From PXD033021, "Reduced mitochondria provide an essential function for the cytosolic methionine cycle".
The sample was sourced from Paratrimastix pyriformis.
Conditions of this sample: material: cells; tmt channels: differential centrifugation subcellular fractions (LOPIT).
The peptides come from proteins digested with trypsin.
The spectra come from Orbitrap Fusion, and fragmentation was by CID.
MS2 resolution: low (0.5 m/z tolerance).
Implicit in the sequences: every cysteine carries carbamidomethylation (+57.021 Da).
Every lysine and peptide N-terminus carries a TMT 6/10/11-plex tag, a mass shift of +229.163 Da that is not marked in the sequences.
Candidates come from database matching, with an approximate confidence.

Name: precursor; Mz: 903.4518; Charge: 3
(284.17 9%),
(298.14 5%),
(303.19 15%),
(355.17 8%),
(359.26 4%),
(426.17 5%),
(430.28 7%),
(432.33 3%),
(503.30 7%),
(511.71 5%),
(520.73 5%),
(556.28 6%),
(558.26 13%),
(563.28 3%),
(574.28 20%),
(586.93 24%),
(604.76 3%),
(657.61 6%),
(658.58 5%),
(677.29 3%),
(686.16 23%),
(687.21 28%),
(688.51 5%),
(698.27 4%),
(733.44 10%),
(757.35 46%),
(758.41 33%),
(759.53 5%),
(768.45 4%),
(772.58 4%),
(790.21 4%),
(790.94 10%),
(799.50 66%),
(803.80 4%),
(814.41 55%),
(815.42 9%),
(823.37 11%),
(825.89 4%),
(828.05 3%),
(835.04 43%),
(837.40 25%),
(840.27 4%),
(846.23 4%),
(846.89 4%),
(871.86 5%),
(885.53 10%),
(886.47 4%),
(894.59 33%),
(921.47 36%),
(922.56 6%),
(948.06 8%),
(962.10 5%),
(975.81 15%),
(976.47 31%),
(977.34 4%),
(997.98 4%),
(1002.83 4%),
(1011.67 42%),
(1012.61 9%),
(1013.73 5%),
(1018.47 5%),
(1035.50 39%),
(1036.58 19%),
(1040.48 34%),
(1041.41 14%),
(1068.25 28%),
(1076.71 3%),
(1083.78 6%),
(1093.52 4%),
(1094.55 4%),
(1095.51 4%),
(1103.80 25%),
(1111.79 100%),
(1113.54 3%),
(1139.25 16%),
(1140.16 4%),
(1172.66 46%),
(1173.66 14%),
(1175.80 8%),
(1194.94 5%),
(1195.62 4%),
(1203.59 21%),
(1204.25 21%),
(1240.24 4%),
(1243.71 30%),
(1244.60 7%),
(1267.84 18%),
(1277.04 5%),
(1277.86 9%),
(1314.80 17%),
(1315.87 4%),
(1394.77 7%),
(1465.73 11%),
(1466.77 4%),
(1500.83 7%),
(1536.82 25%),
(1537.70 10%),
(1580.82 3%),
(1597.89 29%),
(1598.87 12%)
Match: EAQQAGPEAPWAAHNYALAAEQR
ID confidence: 99%
Also possible: none close
Mods: only the fixed ones
Molecular formula: C116[13C]4H179N34[15N]O37
Theoretical neutral mass: 2707.3306 Da
Precursor error: +1.1 ppm
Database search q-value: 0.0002
Protein: 3'-5' exonuclease domain-containing protein (PAPYR_2681, A0ABQ8UNW7)
Neutral mass: 2707.334 Da
Residues the ladder does not order: P7-E8
Interpreted peaks:
* 303.19 = y2
* 432.33 = y3
* 503.30 = y4
* 574.28 = y5
* 687.21 = y6
* 921.47 = y8
* 1035.50 = y9
* 1172.66 = y10
* 586.93 = y10^2+
* 1243.71 = y11
* 1314.80 = y12
* 1500.83 = y13
* 1597.89 = y14
* 799.50 = y14^2+
* 835.04 = y15^2+
* 948.06 = y17^2+
* 1175.80 = y22^2+
* 359.26 = b1
* 430.28 = b2
* 558.26 = b3
* 686.16 = b4
* 757.35 = b5
* 814.41 = b6
* 1040.48 = b8
* 1111.79 = b9
* 1394.77 = b11
* 1465.73 = b12
* 733.44 = b12^2+
* 1536.82 = b13
* 837.40 = b14^2+
* 894.59 = b15^2+
* 975.81 = b16^2+
* 1011.67 = b17^2+
* 1068.25 = b18^2+
* 1103.80 = b19^2+
* 1139.25 = b20^2+
* 1203.59 = b21^2+
* 1267.84 = b22^2+
* 1018.47 = y9-NH3
* 1093.52 = b9-H2O
* 885.53 = b15-H2O^2+
* 815.42 = b6 M+1
* 922.56 = y8 M+1
* 1036.58 = y9 M+1
* 1041.41 = b8 M+1
* 1173.66 = y10 M+1
* 1244.60 = y11 M+1
* 1315.87 = y12 M+1
* 1466.77 = b12 M+1
* 1537.70 = b13 M+1
* 1598.87 = y14 M+1